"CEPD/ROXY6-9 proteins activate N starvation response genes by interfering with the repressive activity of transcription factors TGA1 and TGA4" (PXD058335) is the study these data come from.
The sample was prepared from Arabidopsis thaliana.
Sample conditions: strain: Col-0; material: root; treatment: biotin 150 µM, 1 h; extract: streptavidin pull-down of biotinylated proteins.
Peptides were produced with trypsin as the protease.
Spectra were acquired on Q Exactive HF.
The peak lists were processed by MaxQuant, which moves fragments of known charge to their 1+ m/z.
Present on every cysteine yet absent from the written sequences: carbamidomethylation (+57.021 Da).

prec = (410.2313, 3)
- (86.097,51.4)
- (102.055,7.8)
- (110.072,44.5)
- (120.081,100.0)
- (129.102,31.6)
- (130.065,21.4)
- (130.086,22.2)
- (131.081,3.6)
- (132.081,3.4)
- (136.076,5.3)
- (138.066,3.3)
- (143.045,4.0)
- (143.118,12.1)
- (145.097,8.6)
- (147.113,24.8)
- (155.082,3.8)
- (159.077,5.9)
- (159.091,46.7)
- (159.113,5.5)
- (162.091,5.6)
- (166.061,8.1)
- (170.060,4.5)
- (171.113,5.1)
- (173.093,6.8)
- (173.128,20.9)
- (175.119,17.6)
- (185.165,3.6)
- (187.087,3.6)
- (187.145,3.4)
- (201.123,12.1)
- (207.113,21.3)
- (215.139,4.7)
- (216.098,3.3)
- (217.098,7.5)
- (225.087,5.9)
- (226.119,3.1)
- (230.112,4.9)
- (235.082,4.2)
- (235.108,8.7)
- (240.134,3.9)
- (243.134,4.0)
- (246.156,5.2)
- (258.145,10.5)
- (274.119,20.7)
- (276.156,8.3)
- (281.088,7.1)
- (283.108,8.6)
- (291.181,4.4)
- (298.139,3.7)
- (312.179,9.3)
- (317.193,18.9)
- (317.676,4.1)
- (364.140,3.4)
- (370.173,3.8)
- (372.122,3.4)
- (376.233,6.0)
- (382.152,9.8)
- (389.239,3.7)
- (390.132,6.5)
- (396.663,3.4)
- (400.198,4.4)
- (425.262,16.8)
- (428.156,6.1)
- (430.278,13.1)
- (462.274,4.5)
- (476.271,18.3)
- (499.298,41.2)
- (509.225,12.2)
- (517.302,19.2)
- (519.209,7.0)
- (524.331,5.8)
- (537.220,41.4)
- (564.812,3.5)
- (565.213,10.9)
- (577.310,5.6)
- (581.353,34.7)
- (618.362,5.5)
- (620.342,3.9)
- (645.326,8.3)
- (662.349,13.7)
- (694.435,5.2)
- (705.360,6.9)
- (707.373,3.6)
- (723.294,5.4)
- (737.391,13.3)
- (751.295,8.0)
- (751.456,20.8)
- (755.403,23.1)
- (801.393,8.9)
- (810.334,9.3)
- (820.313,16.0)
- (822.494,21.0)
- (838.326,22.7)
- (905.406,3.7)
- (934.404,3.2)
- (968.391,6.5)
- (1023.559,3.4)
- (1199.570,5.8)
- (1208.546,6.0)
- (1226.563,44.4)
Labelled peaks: 175.119 = y1; 312.179 = y2; 425.262 = y3; 524.331 = y4; 581.353 = y5; 291.181 = y5++; 694.435 = y6; 751.456 = y7; 376.233 = y7++; 822.494 = y8; 462.274 = y9++; 235.108 = b2; 705.360 = b8; 217.098 = b2-H2O; 207.113 = a2; 230.112 = int TAG; 86.097 = imm L/I; 110.072 = imm H; 120.081 = imm F
Best hit: FSATAGLGVIHR - 99%
PTMs: none; Matched intensity: 32%; Bond coverage: 10 of 11; Neutral mass: 1227.672 Da; Residues the ladder does not order: F1-S2